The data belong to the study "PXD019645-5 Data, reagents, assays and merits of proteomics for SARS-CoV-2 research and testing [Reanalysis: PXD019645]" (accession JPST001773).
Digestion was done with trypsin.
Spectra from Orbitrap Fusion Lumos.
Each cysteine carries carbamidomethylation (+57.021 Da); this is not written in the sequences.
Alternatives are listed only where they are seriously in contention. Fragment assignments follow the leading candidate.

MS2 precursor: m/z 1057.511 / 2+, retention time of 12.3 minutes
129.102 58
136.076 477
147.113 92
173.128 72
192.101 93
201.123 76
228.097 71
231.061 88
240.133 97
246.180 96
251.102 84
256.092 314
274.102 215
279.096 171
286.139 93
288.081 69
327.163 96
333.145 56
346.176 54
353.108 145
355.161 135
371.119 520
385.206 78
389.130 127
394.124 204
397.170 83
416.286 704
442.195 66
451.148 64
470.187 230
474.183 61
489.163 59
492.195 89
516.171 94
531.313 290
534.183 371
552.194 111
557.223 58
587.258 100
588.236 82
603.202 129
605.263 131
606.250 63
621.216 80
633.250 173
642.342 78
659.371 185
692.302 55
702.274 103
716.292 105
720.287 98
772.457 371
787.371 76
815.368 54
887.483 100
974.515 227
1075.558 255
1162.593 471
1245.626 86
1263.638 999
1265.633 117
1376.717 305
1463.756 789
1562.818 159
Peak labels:
129.102: y1-H2O
136.076: imm. Y
147.113: y1
173.128: int TV-CO
201.123: int TV
231.061: int DD
246.180: y2
251.102: a2
256.092: int DGT-H2O
274.102: int DGT
279.096: b2
286.139: int DGL
288.081: int DDG
385.206: int DGLV
389.130: int DDGT
394.124: b3
416.286: y4
451.148: b4
531.313: y5
534.183: b5-H2O
552.194: b5
633.250: b6-H2O
642.342: y6-NH3
659.371: y6
720.287: b7-H2O
772.457: y7
887.483: y8
974.515: y9
1075.558: y10
1162.593: y11
1245.626: y12-H2O
1263.638: y12
1376.717: y13
1463.756: y14
1562.818: y15
Possible identities:
1. YDDGTVSITSTSDLQDGLVK	almost certain, 99%
Elemental formula: C89H144N22O37
Calculated monoisotopic mass: 2113.0063 Da
Backbone bonds with an ion: 17 of 19
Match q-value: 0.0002
Neutral mass: 2113.007 Da
Residues the ladder does not order: Y1-D2, G17-L18